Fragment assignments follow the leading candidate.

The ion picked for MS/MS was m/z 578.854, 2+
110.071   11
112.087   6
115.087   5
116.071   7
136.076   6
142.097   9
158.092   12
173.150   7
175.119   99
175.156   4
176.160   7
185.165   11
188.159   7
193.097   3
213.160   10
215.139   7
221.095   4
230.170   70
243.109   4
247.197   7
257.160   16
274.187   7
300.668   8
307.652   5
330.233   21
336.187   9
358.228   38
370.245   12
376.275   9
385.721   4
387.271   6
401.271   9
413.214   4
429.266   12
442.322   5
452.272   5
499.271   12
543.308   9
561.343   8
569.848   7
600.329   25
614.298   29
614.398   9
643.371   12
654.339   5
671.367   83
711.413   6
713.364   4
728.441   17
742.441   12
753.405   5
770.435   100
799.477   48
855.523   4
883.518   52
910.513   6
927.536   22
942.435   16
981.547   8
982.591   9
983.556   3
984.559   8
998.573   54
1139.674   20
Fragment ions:
* 112.09 = immonium R-NH3
* 158.09 = y_1-NH3
* 175.12 = y_1
* 185.17 = internal-VL-CO
* 213.16 = internal-VL
* 230.17 = cleaved tag
* 243.11 = internal-ANG
* 257.16 = y_2-NH3
* 274.19 = y_2
* 330.23 = a_1
* 358.23 = b_1
* 370.25 = y_3-NH3
* 387.27 = y_3
* 401.27 = a_2
* 429.27 = b_2
* 543.31 = b_3
* 569.85 = precursor-H2O(2+)
* 600.33 = b_4
* 614.40 = y_6
* 643.37 = a_5
* 654.34 = b_5-NH3
* 671.37 = b_5
* 711.41 = y_7-NH3
* 728.44 = y_7
* 742.44 = a_6
* 753.41 = b_6-NH3
* 770.44 = b_6
* 799.48 = y_8
* 855.52 = a_7
* 883.52 = b_7
* 982.59 = b_8
Ranked matches:
1) (+229.16)-QANGAVLVR: 99%
Chemical formula: C47[13C]4H90N15[15N]O14
Theoretical neutral mass: 1155.6927 Da
Bond coverage: 8 of 8
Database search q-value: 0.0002
Source protein: Polyribonucleotide nucleotidyltransferase (pnp, Q99UJ8)
Taxon: Staphylococcus aureus
Observed mass: 1155.693 Da
Order taken from the database: none

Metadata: Organism: Staphylococcus aureus. Sample conditions: tmt mix: ticagrelor doses and temperatures (2D thermal proteome profiling). Peptides were generated by digestion with trypsin. Recorded on Q Exactive.